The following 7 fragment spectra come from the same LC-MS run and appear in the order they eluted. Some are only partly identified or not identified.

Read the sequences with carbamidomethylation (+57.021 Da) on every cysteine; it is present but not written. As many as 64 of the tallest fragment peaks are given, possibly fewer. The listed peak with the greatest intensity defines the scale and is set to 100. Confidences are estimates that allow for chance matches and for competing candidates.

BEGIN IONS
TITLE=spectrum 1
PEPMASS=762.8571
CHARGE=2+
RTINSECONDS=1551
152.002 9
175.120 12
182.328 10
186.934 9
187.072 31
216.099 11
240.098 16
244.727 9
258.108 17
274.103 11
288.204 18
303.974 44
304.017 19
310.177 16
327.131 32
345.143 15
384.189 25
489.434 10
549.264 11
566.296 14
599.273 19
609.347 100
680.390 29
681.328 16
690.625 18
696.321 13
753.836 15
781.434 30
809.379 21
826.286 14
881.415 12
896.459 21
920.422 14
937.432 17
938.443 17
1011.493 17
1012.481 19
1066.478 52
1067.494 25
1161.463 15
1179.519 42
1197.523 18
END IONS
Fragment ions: 1066.478: y8, 327.131: b4-H2O, 187.072: b2, 809.379: y6, 1197.523: b11-NH3, 938.443: y7 M+1, 937.432: y7, 258.108: b3, 681.328: y5, 240.098: b3-H2O, 310.177: y2, 753.836: prec-NH3++, 345.143: b4, 920.422: y7-NH3, 566.296: y4, 549.264: y4-NH3
Top candidate: GEASIEQQDQQYK selected as M+1
Posterior probability: 0.99
Modifications: none

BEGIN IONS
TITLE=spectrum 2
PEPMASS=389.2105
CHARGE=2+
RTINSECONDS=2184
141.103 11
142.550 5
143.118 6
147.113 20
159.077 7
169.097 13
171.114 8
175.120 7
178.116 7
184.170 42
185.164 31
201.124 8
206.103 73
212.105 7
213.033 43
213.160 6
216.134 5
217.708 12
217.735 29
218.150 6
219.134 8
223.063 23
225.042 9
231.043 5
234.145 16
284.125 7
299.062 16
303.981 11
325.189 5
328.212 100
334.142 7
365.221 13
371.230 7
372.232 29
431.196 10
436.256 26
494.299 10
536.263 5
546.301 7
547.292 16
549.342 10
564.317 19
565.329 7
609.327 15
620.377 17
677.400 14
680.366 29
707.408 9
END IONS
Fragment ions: 680.366: y6, 147.113: y1, 234.145: y2, 609.327: y5, 169.097: b2, 141.103: a2, 494.299: y4, 431.196: b4, 284.125: b3, 216.134: y2-H2O
Top candidate: PADFLSK
Posterior probability: 0.99
Modifications: none | Error: -0.5 ppm | Protein: NADH dehydrogenase [ubiquinone] 1 alpha subcomplex subunit 6 (ndufa6, Q8AW03) | Residues: 115-121

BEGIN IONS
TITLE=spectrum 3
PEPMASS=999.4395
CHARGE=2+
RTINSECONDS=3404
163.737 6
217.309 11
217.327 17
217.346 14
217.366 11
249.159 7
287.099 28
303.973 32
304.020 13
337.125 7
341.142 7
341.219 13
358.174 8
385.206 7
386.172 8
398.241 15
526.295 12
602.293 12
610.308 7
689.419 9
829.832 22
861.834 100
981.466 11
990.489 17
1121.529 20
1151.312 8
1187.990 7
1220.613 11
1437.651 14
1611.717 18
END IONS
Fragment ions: 287.099: b3, 1121.529: y11, 1611.717: y16, 990.489: y10, 398.241: y4, 1437.651: y14, 341.219: y3, 526.295: y6, 602.293: y12-NH3++, 386.172: b4, 358.174: a4
Top candidate: GNDVSSGCVMSDYVGAGPPK selected as M+1
Posterior probability: 0.90
Modifications: only the fixed ones | Protein: Phosphatidylethanolamine binding protein (pebp1, Q6NYS4) | Residues: 94-113

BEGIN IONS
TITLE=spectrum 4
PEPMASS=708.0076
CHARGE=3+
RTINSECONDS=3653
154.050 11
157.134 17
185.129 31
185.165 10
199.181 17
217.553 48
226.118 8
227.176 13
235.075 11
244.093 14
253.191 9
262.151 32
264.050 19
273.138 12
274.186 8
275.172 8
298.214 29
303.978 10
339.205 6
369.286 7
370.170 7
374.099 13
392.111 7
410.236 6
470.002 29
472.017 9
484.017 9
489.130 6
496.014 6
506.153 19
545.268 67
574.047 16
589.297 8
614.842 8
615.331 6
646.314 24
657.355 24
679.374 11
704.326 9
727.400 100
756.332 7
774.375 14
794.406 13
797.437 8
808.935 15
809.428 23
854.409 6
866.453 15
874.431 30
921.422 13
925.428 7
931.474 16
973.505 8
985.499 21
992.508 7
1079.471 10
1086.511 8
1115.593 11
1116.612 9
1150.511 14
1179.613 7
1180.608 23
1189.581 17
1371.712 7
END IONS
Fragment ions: 545.268: y5, 262.151: y2, 185.129: b2, 298.214: b3, 646.314: y6, 157.134: a2, 1150.511: y11, 774.375: y7, 921.422: y8, 273.138: y5++, 1079.471: y10, 1086.511: y11-CH4SO
Top candidate: LALVSDADSVASAM[+15.9949]QTPADSR selected as M+1
Posterior probability: 0.90
Modifications: oxidation on M14 | Protein: CSC1-like protein 2 isoform X2 (tmem63ba, A0A2R8S024) | Residues: 67-87

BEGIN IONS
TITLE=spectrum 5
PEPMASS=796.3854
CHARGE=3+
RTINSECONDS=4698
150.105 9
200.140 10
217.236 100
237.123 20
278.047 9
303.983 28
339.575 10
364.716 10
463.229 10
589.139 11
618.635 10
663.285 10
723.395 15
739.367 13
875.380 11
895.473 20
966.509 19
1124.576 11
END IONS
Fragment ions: 895.473: y8, 237.123: a2, 966.509: y9, 723.395: y6, 1124.576: y11, 875.380: b8-NH3, 463.229: y4
Top candidate: TYNTNAQVPDSAGTATAFLCGVK selected as M+1
Posterior probability: 0.60
Other contenders: something else - 0.40

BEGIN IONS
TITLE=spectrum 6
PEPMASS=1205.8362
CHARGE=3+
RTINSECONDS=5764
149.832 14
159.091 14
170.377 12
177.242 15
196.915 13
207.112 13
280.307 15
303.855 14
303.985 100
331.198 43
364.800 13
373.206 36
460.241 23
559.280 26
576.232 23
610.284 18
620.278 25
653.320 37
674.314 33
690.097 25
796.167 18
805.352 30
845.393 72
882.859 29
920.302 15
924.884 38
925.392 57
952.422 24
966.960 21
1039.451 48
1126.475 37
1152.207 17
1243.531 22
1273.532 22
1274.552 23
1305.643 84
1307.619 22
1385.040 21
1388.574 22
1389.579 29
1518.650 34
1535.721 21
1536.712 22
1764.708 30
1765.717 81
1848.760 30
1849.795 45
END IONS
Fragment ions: 1765.717: b16 M+1, 845.393: b7, 925.392: y16++ M+1, 1039.451: y9, 331.198: y3, 924.884: y16++, 1126.475: y10, 674.314: y6, 1848.760: y16, 805.352: y7, 1764.708: b16, 1389.579: y12 M+1, 882.859: b16++, 559.280: y5, 620.278: b5, 952.422: y8, 576.232: PSFED internal, 1243.531: b11, 1388.574: y12, 1273.532: y11, 207.112: a2
Top candidate: YATHFPQPGDEGYDDAPSFEDFSSFMDNNPSK selected as M+3
Posterior probability: 0.90
Modifications: none | Protein: Solute carrier family 35 member G2b (slc35g2b, Q5BLI7) | Residues: 27-58

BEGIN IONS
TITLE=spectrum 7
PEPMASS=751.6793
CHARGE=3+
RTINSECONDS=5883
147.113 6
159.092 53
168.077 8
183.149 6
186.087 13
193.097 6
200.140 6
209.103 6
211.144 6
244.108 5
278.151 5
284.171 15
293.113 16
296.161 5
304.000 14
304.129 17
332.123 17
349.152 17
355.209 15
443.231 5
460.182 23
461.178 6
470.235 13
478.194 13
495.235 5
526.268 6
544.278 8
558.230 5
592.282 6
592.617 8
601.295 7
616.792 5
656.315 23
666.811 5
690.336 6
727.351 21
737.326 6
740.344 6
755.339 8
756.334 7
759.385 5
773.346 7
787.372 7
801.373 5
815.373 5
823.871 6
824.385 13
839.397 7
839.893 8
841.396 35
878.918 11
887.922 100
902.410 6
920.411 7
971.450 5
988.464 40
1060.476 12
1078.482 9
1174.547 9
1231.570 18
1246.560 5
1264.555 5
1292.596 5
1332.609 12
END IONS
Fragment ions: 887.922: y15++, 159.092: imm(W), 988.464: y8, 841.396: y7, 656.315: y5, 460.182: b4-H2O, 727.351: y6, 1231.570: y10, 349.152: b3, 332.123: b3-NH3, 293.113: YE internal, 284.171: y2, 355.209: y3, 470.235: y4, 478.194: b4, 186.087: b2, 1060.476: b10-H2O, 1332.609: y11, 878.918: y15-H2O++, 1174.547: y9, 1078.482: b10, 839.893: y14++ M+1, 168.077: b2-H2O, 544.278: PPTFT internal, 755.339: b7-H2O, 773.346: b7, 920.411: b8, 839.397: y14++, 601.295: PPTFTG internal, 147.113: y1, 209.103: AH internal, 740.344: y12++, 902.410: b8-H2O, 278.151: PPT-H2O internal, 296.161: PPT internal, 666.811: y11++, 443.231: PPTF internal, 244.108: GW internal, 1246.560: b11-H2O, 1264.555: b11, 971.450: y8-NH3
Top candidate: QGYEPPTFTGWFNAWDAHK selected as M+1
Posterior probability: 0.99
Modifications: none | Protein: Villin-like protein isoform X1 (vill, A0A8M9P642) | Residues: 758-776

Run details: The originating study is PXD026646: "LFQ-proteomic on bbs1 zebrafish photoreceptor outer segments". Source organism: Danio rerio. The sample: material: photoreceptor outer segments (retina); genotype: bbs1 knockout; time: adult, 5 months; extract: sucrose gradient enriched outer segments. Peptides were generated by digestion with trypsin. Measured on Q Exactive HF (HCD).